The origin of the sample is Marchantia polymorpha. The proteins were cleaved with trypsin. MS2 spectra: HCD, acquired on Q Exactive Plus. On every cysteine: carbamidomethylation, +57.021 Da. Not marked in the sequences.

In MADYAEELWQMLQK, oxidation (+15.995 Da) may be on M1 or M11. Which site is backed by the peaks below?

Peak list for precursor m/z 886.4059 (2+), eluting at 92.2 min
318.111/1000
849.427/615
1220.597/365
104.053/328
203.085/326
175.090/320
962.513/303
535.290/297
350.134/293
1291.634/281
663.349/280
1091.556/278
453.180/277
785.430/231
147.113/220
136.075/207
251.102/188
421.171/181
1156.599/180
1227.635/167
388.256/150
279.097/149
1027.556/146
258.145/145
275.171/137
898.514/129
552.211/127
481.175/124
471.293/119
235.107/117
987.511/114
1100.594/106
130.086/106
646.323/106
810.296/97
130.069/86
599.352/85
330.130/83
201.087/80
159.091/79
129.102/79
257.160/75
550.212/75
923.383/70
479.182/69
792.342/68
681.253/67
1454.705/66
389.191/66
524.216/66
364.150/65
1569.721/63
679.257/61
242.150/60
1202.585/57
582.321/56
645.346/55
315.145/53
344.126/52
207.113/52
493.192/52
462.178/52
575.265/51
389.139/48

The site of modification is M11; the peptide is MADYAEELWQM[Oxidation]LQK. The ion evidence from b3 at 318.111, y6 at 849.427 and y9 at 1220.597 matches a modified M11 and not a modification on M1.

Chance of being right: 0.99
Fragment matches:
m/z 147.11: y1
m/z 275.17: y2
m/z 388.26: y3
m/z 535.29: y4
m/z 663.35: y5
m/z 849.43: y6
m/z 962.51: y7
m/z 1091.56: y8
m/z 1220.60: y9
m/z 1291.63: y10
m/z 646.32: y10^2
m/z 1454.71: y11
m/z 1569.72: y12
m/z 203.09: b2
m/z 318.11: b3
m/z 481.18: b4
m/z 552.21: b5
m/z 681.25: b6
m/z 810.30: b7
m/z 923.38: b8
m/z 129.10: y1-18
m/z 130.09: y1-17
m/z 257.16: y2-18
m/z 258.15: y2-17
m/z 471.29: y4-64
m/z 599.35: y5-64
m/z 785.43: y6-64
m/z 898.51: y7-64
m/z 1027.56: y8-64
m/z 1156.60: y9-64
m/z 1202.59: y9-18
m/z 1227.64: y10-64
m/z 175.09: a2
m/z 453.18: a4
m/z 524.22: a5
m/z 201.09: int AE
m/z 207.11: int YA-28
m/z 235.11: int YA
m/z 242.15: int LQ
m/z 251.10: int DY-28
m/z 279.10: int DY
m/z 315.15: int WQ
m/z 330.13: int AEE
m/z 350.13: int ADY
m/z 364.15: int YAE
m/z 421.17: int ADYA
m/z 462.18: int WQM[Oxidation]
m/z 493.19: int YAEE
m/z 575.27: int LWQM[Oxidation]
m/z 104.05: immonium M
m/z 136.08: immonium Y
m/z 159.09: immonium W